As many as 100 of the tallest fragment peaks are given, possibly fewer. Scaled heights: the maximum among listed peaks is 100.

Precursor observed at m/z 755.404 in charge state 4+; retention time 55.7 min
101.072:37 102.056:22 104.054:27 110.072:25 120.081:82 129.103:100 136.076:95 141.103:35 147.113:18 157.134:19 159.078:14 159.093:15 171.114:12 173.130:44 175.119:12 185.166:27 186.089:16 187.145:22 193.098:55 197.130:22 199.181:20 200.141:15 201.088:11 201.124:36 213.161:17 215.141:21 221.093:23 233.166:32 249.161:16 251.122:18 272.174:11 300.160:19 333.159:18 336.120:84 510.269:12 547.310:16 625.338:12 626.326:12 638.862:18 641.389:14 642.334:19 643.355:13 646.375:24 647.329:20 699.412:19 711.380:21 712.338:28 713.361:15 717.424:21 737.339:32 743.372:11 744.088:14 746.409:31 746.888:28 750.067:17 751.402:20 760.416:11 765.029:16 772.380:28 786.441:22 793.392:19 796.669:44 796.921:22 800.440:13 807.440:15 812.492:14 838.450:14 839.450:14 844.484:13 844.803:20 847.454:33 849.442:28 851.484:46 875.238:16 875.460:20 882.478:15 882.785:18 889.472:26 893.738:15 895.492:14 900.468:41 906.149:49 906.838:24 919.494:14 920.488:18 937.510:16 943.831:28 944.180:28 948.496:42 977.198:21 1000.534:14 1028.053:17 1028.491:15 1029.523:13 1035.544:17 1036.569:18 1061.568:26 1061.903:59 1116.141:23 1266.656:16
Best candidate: GYDMPVLLRIENILDSQITSLHTSFR (confidence 90%)
Mods: none; Elemental formula: C134H216N36O41S; Intensity explained: 27%; Bond coverage: 10 of 25; Protein match: Arginine decarboxylase (speA, Q72F01)
What each peak is: 175.12 -> y1 +R, 510.27 -> y4 +TSF, 647.33 -> y5 +H, 760.42 -> y6 +L, 847.45 -> y7 +S, 948.50 -> y8 +T, 1061.57 -> y9 +I, 851.48 -> y22^3+, 221.09 -> b2 +GY, 336.12 -> b3 +D, 800.44 -> y14-H2O^2+, 193.10 -> a2, 101.07 -> imm. Q, 102.06 -> imm. E, 104.05 -> imm. M, 110.07 -> imm. H, 120.08 -> imm. F, 136.08 -> imm. Y

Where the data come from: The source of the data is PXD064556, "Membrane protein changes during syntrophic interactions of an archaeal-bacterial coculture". Organisms in this study: Nitratidesulfovibrio vulgaris str. Hildenborough and Methanococcus maripaludis S2. The sample: material: whole cells; medium: CCMA medium, anaerobic, 37 °C; time: stationary phase. Proteins were proteolysed with trypsin. Mass spectrometer Orbitrap Exploris 480, fragmentation HCD.